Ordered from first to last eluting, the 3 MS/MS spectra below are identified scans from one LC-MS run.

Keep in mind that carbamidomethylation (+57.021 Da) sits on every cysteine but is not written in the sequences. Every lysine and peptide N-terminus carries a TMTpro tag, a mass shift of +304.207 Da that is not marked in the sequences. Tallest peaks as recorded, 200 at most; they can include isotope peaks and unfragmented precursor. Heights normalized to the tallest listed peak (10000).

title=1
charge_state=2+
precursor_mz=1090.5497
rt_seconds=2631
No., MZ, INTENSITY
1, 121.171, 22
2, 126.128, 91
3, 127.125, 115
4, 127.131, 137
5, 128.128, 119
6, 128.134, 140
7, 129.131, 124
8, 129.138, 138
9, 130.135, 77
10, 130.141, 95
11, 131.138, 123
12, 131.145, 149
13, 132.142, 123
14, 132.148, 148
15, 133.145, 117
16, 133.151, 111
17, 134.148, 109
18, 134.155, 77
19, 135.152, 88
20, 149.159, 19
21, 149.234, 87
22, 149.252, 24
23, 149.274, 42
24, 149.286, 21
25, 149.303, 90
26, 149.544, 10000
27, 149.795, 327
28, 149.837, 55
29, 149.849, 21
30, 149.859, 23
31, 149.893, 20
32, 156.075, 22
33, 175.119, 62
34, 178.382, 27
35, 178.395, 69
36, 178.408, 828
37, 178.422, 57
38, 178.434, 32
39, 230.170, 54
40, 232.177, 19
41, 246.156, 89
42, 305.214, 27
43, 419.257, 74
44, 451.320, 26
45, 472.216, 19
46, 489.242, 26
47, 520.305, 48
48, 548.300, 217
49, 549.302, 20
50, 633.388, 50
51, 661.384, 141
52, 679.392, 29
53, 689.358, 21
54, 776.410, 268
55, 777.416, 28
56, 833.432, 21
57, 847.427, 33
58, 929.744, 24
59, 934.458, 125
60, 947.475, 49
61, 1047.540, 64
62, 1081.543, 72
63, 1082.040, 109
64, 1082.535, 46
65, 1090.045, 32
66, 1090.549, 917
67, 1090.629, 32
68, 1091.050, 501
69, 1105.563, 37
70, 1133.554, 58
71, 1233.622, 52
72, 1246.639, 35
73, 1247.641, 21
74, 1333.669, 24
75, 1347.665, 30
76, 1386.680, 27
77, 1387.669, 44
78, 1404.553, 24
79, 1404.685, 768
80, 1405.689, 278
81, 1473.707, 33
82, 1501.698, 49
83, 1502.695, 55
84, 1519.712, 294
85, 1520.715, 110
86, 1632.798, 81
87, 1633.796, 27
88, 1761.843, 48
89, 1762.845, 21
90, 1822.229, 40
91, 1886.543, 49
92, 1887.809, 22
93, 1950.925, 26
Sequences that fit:
1. NEIN[Deamidated]GNWISASSINEAR: 0.90
Precursor mass error: +0.8 ppm; Backbone bonds with an ion: 13 of 16; Protein's organism: Homo sapiens; Neutral mass: 2179.085 Da
Ions assigned: 126.128 is reporter ion | 127.125 is reporter ion | 127.131 is reporter ion | 128.128 is reporter ion | 128.134 is reporter ion | 129.131 is reporter ion | 129.138 is reporter ion | 130.135 is reporter ion | 130.141 is reporter ion | 131.138 is reporter ion | 131.145 is reporter ion | 132.142 is reporter ion | 132.148 is reporter ion | 133.145 is reporter ion | 133.151 is reporter ion | 134.148 is reporter ion | 134.155 is reporter ion | 135.152 is reporter ion | 175.119 is y1 | 246.156 is y2 | 305.214 is cleaved tag | 419.257 is b1 | 472.216 is y4-NH3 | 489.242 is y4 | 520.305 is a2 | 548.300 is b2 | 549.302 is b2 iso1 | 633.388 is a3 | 661.384 is b3 | 689.358 is y6 | 776.410 is b4 | 777.416 is b4 iso1 | 833.432 is b5 | 847.427 is y8 | 934.458 is y9 | 947.475 is b6 | 1047.540 is y10 | 1081.543 is p-H2O 2+ | 1082.040 is p-NH3 2+ | 1082.535 is p-NH3 2+ iso1 | 1090.549 is p 2+ | 1091.050 is p 2+ iso1 | 1105.563 is a7 | 1133.554 is b7 | 1233.622 is y11 | 1246.639 is b8 | 1247.641 is b8 iso1 | 1333.669 is b9 | 1347.665 is y12 | 1387.669 is b10-NH3 | 1501.698 is y14-H2O | 1502.695 is y14-NH3 | 1519.712 is y14 | 1520.715 is y14 iso1 | 1632.798 is y15 | 1633.796 is y15 iso1 | 1761.843 is y16 | 1762.845 is y16 iso1

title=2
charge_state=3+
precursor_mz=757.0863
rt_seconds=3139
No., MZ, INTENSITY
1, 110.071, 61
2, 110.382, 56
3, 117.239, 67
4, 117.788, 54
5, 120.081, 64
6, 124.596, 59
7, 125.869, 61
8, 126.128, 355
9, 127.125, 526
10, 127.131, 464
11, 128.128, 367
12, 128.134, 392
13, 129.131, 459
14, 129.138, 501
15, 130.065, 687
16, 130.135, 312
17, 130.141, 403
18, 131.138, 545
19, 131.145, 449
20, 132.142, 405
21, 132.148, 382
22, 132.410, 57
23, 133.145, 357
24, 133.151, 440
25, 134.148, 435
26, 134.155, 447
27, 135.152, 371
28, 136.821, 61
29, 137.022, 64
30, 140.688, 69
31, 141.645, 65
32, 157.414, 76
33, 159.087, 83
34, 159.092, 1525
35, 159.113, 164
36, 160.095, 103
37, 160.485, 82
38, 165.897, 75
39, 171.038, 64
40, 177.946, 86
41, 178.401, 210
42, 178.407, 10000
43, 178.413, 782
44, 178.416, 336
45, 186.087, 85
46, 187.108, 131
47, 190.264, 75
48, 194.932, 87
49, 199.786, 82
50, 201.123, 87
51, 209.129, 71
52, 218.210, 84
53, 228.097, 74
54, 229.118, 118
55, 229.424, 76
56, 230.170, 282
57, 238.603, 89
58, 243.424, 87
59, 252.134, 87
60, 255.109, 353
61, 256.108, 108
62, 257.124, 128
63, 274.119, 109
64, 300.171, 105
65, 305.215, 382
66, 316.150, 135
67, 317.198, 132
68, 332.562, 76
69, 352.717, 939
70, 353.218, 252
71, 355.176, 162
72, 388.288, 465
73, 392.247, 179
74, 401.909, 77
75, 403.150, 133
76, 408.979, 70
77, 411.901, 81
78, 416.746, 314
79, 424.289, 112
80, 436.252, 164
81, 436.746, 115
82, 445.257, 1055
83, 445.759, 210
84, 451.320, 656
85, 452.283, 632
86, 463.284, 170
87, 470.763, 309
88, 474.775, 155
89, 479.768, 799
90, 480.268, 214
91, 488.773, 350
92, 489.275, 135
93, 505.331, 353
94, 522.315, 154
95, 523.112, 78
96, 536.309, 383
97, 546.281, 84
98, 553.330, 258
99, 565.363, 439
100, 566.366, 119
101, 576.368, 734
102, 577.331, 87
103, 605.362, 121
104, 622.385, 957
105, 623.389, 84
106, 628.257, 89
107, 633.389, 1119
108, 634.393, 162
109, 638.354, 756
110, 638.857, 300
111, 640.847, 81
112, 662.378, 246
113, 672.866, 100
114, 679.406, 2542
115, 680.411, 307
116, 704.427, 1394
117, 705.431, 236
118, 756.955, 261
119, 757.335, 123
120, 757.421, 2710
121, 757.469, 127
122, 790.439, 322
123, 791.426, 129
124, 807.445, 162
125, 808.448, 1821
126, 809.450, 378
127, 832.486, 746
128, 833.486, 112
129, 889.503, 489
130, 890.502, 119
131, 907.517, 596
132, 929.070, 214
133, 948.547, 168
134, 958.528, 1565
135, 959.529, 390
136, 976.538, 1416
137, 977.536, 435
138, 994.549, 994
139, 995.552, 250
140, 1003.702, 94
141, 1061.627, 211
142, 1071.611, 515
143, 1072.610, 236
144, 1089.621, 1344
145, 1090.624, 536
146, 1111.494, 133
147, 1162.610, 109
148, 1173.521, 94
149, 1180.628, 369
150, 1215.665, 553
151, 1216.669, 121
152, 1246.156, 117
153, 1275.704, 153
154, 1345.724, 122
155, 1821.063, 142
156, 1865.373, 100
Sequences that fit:
1. SLAGAQGSLWSVEGGNK: 0.99
Precursor mass error: +0.5 ppm; Backbone bonds with an ion: 16 of 16; Protein's organism: Homo sapiens; Neutral mass: 2268.237 Da; Specificity: one end was not made by the enzyme
Ions assigned: 126.128 is reporter ion | 127.125 is reporter ion | 127.131 is reporter ion | 128.128 is reporter ion | 128.134 is reporter ion | 129.131 is reporter ion | 129.138 is reporter ion | 130.135 is reporter ion | 130.141 is reporter ion | 131.138 is reporter ion | 131.145 is reporter ion | 132.142 is reporter ion | 132.148 is reporter ion | 133.145 is reporter ion | 133.151 is reporter ion | 134.148 is reporter ion | 134.155 is reporter ion | 135.152 is reporter ion | 159.092 is imm(W) | 159.113 is int SV-CO | 160.095 is imm(W) iso1 | 186.087 is int QG | 187.108 is int SV | 201.123 is int SL | 229.118 is int VE | 256.108 is int WS-H2O | 257.124 is int GAQ | 274.119 is int WS | 300.171 is int LW | 305.215 is cleaved tag | 316.150 is int SVE | 392.247 is b1 | 445.257 is y6-H2O 2+ | 445.759 is y6-H2O 2+ iso1 | 451.320 is y1 | 488.773 is y7-H2O 2+ | 489.275 is y7-H2O 2+ iso1 | 505.331 is b2 | 565.363 is y2 | 566.366 is y2 iso1 | 576.368 is b3 | 605.362 is y3-NH3 | 622.385 is y3 | 623.389 is y3 iso1 | 633.389 is b4 | 634.393 is b4 iso1 | 638.354 is y9-H2O 2+ | 638.857 is y9-H2O 2+ iso1 | 662.378 is y4-NH3 | 679.406 is y4 | 680.411 is y4 iso1 | 704.427 is b5 | 705.431 is b5 iso1 | 790.439 is y5-H2O | 791.426 is y5-NH3 | 808.448 is y5 | 809.450 is y5 iso1 | 832.486 is b6 | 833.486 is b6 iso1 | 889.503 is b7 | 890.502 is b7 iso1 | 907.517 is y6 | 948.547 is a8 | 958.528 is b8-H2O | 959.529 is b8-H2O iso1 | 976.538 is b8 | 977.536 is b8 iso1 | 994.549 is y7 | 995.552 is y7 iso1 | 1061.627 is a9 | 1071.611 is b9-H2O | 1072.610 is b9-H2O iso1 | 1089.621 is b9 | 1090.624 is b9 iso1 | 1162.610 is y8-H2O | 1180.628 is y8 | 1275.704 is b10

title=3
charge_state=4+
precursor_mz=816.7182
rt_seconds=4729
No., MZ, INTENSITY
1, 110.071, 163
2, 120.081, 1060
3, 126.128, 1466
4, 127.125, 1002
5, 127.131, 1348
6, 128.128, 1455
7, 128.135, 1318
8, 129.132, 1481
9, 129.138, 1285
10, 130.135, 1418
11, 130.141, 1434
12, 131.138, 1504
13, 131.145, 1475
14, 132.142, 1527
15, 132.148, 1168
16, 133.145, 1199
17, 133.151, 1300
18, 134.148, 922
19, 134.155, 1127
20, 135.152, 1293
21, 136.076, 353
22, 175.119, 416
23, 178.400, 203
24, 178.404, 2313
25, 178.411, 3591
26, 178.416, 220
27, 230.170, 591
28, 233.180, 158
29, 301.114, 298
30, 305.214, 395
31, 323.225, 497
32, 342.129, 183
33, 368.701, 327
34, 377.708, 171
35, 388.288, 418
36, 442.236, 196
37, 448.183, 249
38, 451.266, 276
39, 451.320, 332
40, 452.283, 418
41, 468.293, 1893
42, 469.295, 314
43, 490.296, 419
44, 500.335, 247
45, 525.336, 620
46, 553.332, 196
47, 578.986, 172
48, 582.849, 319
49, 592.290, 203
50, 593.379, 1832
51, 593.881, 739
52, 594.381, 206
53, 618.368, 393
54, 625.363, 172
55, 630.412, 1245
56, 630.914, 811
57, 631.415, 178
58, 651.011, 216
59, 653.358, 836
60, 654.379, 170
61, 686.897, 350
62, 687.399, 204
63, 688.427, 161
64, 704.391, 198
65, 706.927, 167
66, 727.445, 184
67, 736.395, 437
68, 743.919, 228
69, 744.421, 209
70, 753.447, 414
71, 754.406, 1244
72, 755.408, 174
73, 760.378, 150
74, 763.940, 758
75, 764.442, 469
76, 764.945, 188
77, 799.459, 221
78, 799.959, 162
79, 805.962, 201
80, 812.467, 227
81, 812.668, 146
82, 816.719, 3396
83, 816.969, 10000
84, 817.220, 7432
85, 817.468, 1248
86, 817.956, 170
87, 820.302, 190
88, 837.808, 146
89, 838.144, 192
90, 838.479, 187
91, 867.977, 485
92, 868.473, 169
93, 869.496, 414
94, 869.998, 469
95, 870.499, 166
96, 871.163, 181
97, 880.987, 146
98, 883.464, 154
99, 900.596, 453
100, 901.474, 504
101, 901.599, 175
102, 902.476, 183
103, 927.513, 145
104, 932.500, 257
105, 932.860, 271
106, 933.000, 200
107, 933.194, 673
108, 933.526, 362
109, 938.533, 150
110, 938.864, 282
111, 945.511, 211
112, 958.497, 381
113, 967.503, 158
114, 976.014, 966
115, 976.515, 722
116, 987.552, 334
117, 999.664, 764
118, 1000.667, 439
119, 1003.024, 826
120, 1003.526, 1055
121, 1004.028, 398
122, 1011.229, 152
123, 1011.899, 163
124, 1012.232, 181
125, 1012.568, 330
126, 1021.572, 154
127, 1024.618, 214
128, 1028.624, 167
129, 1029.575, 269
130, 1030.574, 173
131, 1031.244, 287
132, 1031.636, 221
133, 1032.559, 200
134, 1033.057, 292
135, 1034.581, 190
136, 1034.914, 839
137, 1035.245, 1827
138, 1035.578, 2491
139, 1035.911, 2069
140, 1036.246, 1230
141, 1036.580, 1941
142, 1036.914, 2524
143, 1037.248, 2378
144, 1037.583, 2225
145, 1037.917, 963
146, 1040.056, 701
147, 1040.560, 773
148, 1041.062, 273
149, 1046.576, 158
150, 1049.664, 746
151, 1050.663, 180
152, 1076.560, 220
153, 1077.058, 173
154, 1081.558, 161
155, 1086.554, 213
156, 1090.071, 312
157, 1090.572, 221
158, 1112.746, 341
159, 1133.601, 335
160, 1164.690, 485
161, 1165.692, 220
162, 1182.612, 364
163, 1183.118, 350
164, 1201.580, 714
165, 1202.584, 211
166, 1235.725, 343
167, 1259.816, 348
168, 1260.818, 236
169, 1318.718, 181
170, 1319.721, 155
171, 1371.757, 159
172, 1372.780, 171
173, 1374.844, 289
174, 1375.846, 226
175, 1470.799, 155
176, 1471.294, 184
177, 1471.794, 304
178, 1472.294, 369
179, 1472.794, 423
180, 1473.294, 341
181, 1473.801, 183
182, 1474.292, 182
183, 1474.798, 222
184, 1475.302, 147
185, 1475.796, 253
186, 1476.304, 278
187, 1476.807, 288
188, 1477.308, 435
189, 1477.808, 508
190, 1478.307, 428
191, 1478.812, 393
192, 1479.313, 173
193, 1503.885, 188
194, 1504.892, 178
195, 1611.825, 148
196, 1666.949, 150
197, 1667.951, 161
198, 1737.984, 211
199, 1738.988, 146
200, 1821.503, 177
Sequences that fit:
1. FTTVKPEDAYEDFIVKPPVR: 0.99
Precursor mass error: +0.4 ppm; Backbone bonds with an ion: 15 of 19; Protein's organism: Homo sapiens; Neutral mass: 3262.844 Da; Specificity: one end was not made by the enzyme
Ions assigned: 120.081 is imm(F) | 126.128 is reporter ion | 127.125 is reporter ion | 127.131 is reporter ion | 128.128 is reporter ion | 128.135 is reporter ion | 129.132 is reporter ion | 129.138 is reporter ion | 130.135 is reporter ion | 130.141 is reporter ion | 131.138 is reporter ion | 131.145 is reporter ion | 132.142 is reporter ion | 132.148 is reporter ion | 133.145 is reporter ion | 133.151 is reporter ion | 134.148 is reporter ion | 134.155 is reporter ion | 135.152 is reporter ion | 136.076 is imm(Y) | 175.119 is y1 | 305.214 is cleaved tag | 342.129 is int PED | 451.266 is y4-NH3 | 452.283 is b1 | 468.293 is y4 | 469.295 is y4 iso1 | 500.335 is y6 2+ | 525.336 is a2 | 553.332 is b2 | 593.379 is b5 2+ | 593.881 is b5 2+ iso1 | 594.381 is b5 2+ iso2 | 630.412 is y8 2+ | 630.914 is y8 2+ iso1 | 631.415 is y8 2+ iso2 | 654.379 is b3 | 753.447 is b4 | 763.940 is b8 2+ | 764.442 is b8 2+ iso1 | 764.945 is b8 2+ iso2 | 799.459 is b9 2+ | 799.959 is b9 2+ iso1 | 812.467 is p-NH3 4+ | 816.719 is p 4+ | 816.969 is p 4+ iso1 | 817.220 is p 4+ iso2 | 817.468 is p 4+ iso3 | 837.808 is y16 3+ | 838.144 is y16 3+ iso1 | 838.479 is y16 3+ iso2 | 869.496 is y12 2+ | 869.998 is y12 2+ iso1 | 870.499 is y12 2+ iso2 | 880.987 is b10 2+ | 900.596 is y5 | 901.599 is y5 iso1 | 932.860 is b16 3+ | 933.194 is b16 3+ iso1 | 933.526 is b16 3+ iso2 | 945.511 is b11 2+ | 999.664 is y6 | 1000.667 is y6 iso1 | 1003.024 is b12 2+ | 1003.526 is b12 2+ iso1 | 1004.028 is b12 2+ iso2 | 1040.056 is y15 2+ | 1040.560 is y15 2+ iso1 | 1041.062 is y15 2+ iso2 | 1076.560 is b13 2+ | 1077.058 is b13 2+ iso1 | 1112.746 is y7 | 1259.816 is y8 | 1260.818 is y8 iso1 | 1374.844 is y9 | 1375.846 is y9 iso1 | 1503.885 is y10 | 1504.892 is y10 iso1 | 1666.949 is y11 | 1667.951 is y11 iso1 | 1737.984 is y12 | 1738.988 is y12 iso1

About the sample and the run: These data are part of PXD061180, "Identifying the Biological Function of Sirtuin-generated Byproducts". Biological source: Homo sapiens. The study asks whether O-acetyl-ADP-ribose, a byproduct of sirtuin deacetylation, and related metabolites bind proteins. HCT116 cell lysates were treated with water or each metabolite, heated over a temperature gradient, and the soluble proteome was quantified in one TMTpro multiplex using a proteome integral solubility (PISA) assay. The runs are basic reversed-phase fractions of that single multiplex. Digestion was done with trypsin. Fragmentation: HCD; instrument: Orbitrap Fusion Lumos.